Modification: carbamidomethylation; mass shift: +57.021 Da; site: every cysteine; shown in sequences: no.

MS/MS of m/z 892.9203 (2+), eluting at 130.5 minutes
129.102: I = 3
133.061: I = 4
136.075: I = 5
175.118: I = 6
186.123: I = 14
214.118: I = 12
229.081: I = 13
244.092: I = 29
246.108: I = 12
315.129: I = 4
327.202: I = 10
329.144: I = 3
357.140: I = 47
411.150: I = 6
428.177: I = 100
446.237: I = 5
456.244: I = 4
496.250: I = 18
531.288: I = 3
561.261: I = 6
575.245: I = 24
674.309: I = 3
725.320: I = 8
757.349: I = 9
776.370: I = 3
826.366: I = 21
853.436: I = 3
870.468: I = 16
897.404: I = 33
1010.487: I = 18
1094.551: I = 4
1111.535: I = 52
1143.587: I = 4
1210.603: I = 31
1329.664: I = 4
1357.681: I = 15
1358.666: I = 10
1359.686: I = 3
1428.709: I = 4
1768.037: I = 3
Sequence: [Acetyl]-ADQAFVTLATNDSYAR (highly likely)
Modified residues: acetylation on the N-terminus | Elemental formula: C77H117N21O28 | Mass error: -6.5 ppm | Matched intensity: 78% | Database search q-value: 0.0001 | Protein match: glycogenin glucosyltransferase (GYG1, A0A671XNK9) | Residues: 2-17 | Observed mass: 1783.826 Da | Residues whose order the peaks leave open: A1-D2, N11-D12, S13-A15
Fragment ions: 175.118: y1, 496.250: y4, 725.320: y6, 826.366: y7, 897.404: y8, 1010.487: y9, 1111.535: y10, 1210.603: y11, 1357.681: y12, 1428.709: y13, 229.081: b2, 357.140: b3, 428.177: b4, 575.245: b5, 674.309: b6, 411.150: b4-NH3, 757.349: b7-H2O, 329.144: a3, 244.092: int. DQ, 315.129: int. DQA, 136.075: Imm-Y
Looks chimeric with: NVLEWCLPVIDANNK [z=2] - 214.118: b2, 327.202: b3, 446.237: y4, 456.244: b4, 561.261: y5, 870.468: y8, 1143.587: y10, 1329.664: y11

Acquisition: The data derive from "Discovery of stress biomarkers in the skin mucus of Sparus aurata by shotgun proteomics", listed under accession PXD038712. Sampled organism(s): Sparus aurata. Recorded for this sample: material: skin mucus; treatment: hypoxia. The proteins had been digested by trypsin. The experiment used Q Exactive as its mass spectrometer.